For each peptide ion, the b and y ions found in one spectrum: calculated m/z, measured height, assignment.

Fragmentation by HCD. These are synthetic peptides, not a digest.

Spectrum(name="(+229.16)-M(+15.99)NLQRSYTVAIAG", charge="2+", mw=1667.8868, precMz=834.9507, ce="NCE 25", MZ=[147.076, 260.160, 331.198, 377.206, 569.797, 620.321, 669.856, 705.374, 732.391, 761.916, 797.435, 1292.696, 1338.704, 1409.741], y=[20, 40, 20, 20, 20, 40, 190, 579, 10, 999, 739, 10, 20, 20], assignment=["y2", "y3", "y4", "b1", "b7++", "b8++", "b9++", "b10++", "b4", "b11++", "b12++", "y12", "b9", "b10"])

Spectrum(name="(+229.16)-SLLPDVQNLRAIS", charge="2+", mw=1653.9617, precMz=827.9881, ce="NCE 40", MZ=[219.134, 317.202, 430.286, 446.272, 543.370, 559.356, 673.399, 683.406, 718.925, 755.450, 775.467, 801.458, 854.518, 900.526, 982.577, 1015.553, 1096.620, 1112.606, 1209.704, 1225.690, 1338.774, 1365.805], y=[10, 819, 999, 60, 729, 60, 40, 110, 40, 400, 20, 40, 120, 430, 50, 30, 40, 300, 10, 60, 30, 10], assignment=["y2", "b1", "b2", "y4", "b3", "y5", "y6", "b10++", "b11++", "b5", "b12++", "y7", "b6", "y8", "b7", "y9", "b8", "y10", "b9", "y11", "y12", "b10"])

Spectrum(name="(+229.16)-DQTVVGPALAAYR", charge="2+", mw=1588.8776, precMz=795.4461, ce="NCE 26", MZ=[175.119, 338.182, 345.197, 409.219, 473.256, 480.257, 574.303, 673.372, 761.430, 772.440, 818.452, 829.462, 917.520, 997.552, 1016.589, 1110.636, 1117.636, 1181.673, 1245.695, 1252.710, 1415.773], y=[519, 70, 779, 60, 360, 90, 420, 759, 250, 999, 989, 410, 859, 230, 350, 190, 410, 230, 569, 180, 290], assignment=["y1", "y2", "b1", "y3", "b2", "y4", "b3", "b4", "y7", "b5", "y8", "b6", "y9", "b8", "y10", "b9", "y11", "b10", "y12", "b11", "b12"])

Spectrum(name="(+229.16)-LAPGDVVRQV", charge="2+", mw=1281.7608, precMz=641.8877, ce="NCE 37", MZ=[118.086, 246.145, 343.254, 414.291, 501.314, 519.319, 583.348, 600.383, 683.393, 772.431, 782.461, 869.484, 881.529, 940.521], y=[30, 80, 999, 979, 150, 549, 110, 829, 989, 60, 390, 819, 200, 579], assignment=["y1", "y2", "b1", "b2", "y4", "b8++", "b9++", "y5", "b5", "y7", "b6", "y8", "b7", "y9"])

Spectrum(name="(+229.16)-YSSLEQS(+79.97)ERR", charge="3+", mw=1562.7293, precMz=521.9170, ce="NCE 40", MZ=[166.114, 175.119, 230.635, 331.220, 393.234, 480.266, 567.298, 680.382, 809.424], y=[589, 829, 120, 70, 140, 280, 999, 460, 250], assignment=["y2++", "y1", "y3++", "y2", "b1", "b2", "b3", "b4", "b5"])

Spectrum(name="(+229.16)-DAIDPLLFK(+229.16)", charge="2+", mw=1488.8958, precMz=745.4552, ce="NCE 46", MZ=[345.197, 376.276, 416.234, 523.344, 529.318, 636.428, 644.345, 741.398, 749.512, 846.565, 854.482, 961.592, 967.566], y=[999, 380, 749, 300, 240, 160, 859, 110, 40, 170, 80, 10, 10], assignment=["b1", "y1", "b2", "y2", "b3", "y3", "b4", "b5", "y4", "y5", "b6", "y6", "b7"])

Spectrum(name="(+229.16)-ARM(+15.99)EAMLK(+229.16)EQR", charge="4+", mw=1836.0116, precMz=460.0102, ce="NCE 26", MZ=[175.119, 229.158, 303.178, 367.197, 395.243, 451.785, 468.236, 469.273, 512.288, 512.944, 517.305, 552.823, 554.974, 617.345, 690.862], y=[121, 69, 603, 69, 34, 86, 17, 103, 999, 258, 190, 190, 172, 86, 34], assignment=["y1", "b2++", "y2", "b4++", "y4++", "y5++", "b6++", "b8+++", "b9+++", "y10+++", "y6++", "y7++", "b10+++", "y8++", "y9++"])

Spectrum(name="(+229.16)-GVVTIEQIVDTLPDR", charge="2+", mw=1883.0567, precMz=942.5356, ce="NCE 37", MZ=[175.119, 287.192, 290.146, 386.260, 387.199, 485.328, 500.283, 586.376, 601.330, 699.460, 716.357, 815.426, 828.503, 928.510, 956.561, 1056.568, 1069.646, 1168.714, 1185.611, 1283.741, 1298.695, 1384.788, 1399.743, 1497.873, 1498.811, 1597.880, 1709.952], y=[589, 280, 10, 549, 240, 410, 100, 410, 999, 250, 80, 70, 260, 70, 310, 100, 150, 60, 130, 160, 80, 30, 160, 10, 130, 30, 30], assignment=["y1", "b1", "y2", "b2", "y3", "b3", "y4", "b4", "y5", "b5", "y6", "y7", "b6", "y8", "b7", "y9", "b8", "b9", "y10", "b10", "y11", "b11", "y12", "b12", "y13", "y14", "b14"])

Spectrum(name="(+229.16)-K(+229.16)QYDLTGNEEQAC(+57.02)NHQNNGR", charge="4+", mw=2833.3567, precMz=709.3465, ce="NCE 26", MZ=[175.119, 232.140, 294.218, 346.183, 358.247, 363.176, 420.197, 439.779, 460.226, 497.292, 500.212, 535.731, 553.834, 588.285, 599.760, 604.358, 632.869, 664.281, 689.890, 725.344, 728.803, 749.700, 754.411, 792.387, 814.335, 818.933, 839.387, 864.859, 868.415, 882.962, 887.422, 918.481, 921.401, 978.914, 998.496, 999.417, 1055.517, 1070.454], y=[70, 80, 80, 90, 60, 260, 110, 120, 220, 729, 250, 240, 170, 420, 300, 230, 100, 250, 310, 290, 50, 390, 739, 330, 70, 999, 200, 150, 170, 430, 150, 370, 480, 130, 130, 260, 180, 170], assignment=["y1", "y2", "b1++", "y3", "b2++", "y6++", "y7++", "b3++", "y4", "b4++", "y8++", "y9++", "b5++", "y5", "y10++", "b6++", "b7++", "y11++", "b8++", "y6", "y12++", "b15+++", "b9++", "b16+++", "y14++", "b10++", "y7", "y15++", "b18+++", "b11++", "b19+++", "b12++", "y16++", "y17++", "b13++", "y8", "b14++", "y9"])

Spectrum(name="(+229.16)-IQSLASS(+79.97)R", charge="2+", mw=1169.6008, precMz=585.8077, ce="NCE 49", MZ=[175.119, 343.254, 471.313, 558.345, 671.429, 742.466], y=[509, 649, 649, 999, 270, 90], assignment=["y1", "b1", "b2", "b3", "b4", "b5"])

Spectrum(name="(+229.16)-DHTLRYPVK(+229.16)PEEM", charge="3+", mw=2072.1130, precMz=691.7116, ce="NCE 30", MZ=[150.058, 279.101, 292.156, 345.197, 426.748, 481.265, 482.256, 505.196, 508.280, 529.791, 556.806, 583.304, 606.340, 611.323, 696.388, 745.916, 784.969, 796.439, 852.489, 862.454, 864.969, 962.538, 1058.575, 1221.639], y=[80, 40, 80, 999, 729, 30, 150, 370, 180, 60, 50, 120, 80, 40, 90, 60, 110, 100, 50, 180, 639, 50, 280, 120], assignment=["y1", "y2", "b3++", "b1", "b5++", "y6++", "b2", "y4", "b6++", "y7++", "b7++", "b3", "b8++", "y8++", "b4", "y10++", "b9++", "y11++", "b5", "y5", "y12++", "b12++", "y7", "y8"])

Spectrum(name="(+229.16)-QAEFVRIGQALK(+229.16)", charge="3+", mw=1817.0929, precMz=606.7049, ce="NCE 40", MZ=[120.081, 358.229, 376.276, 429.266, 480.777, 489.360, 558.308, 560.397, 630.903, 665.377, 688.456, 705.377, 721.919, 730.943, 745.477, 804.445, 858.561], y=[440, 629, 999, 410, 210, 529, 889, 549, 250, 90, 150, 959, 110, 769, 729, 300, 380], assignment=["imm F", "b1", "y1", "b2", "b6++", "y2", "b3", "y3", "y9++", "b10++", "y4", "b4", "b11++", "y11++", "y5", "b5", "y6"])

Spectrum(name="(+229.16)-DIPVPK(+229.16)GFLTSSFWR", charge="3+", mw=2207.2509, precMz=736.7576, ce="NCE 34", MZ=[175.119, 345.197, 361.198, 458.281, 508.267, 554.860, 583.371, 595.299, 654.402, 656.905, 682.331, 713.447, 729.409, 763.971, 777.935, 783.378, 827.469, 851.003, 875.996, 896.462, 924.537, 932.538, 1017.577, 1043.531, 1100.552], y=[380, 999, 36, 880, 24, 226, 95, 24, 416, 155, 36, 166, 24, 59, 761, 71, 24, 71, 369, 48, 83, 131, 59, 24, 59], assignment=["y1", "b1", "y2", "b2", "y3", "b6++", "b7++", "y4", "b4", "b8++", "y5", "b9++", "y10++", "b10++", "y11++", "y6", "y12++", "b12++", "y13++", "y7", "b13++", "y14++", "b14++", "y8", "y9"])

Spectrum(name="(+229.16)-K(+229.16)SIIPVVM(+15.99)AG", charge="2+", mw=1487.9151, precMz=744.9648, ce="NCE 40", MZ=[147.076, 294.112, 393.180, 499.344, 548.878, 587.428, 589.301, 598.413, 674.460, 787.544, 900.628, 997.681, 1096.749], y=[50, 275, 50, 575, 999, 175, 25, 250, 275, 425, 450, 25, 100], assignment=["y2", "y3", "y4", "b5++", "b6++", "b1", "y6", "b7++", "b2", "b3", "b4", "b5", "b6"])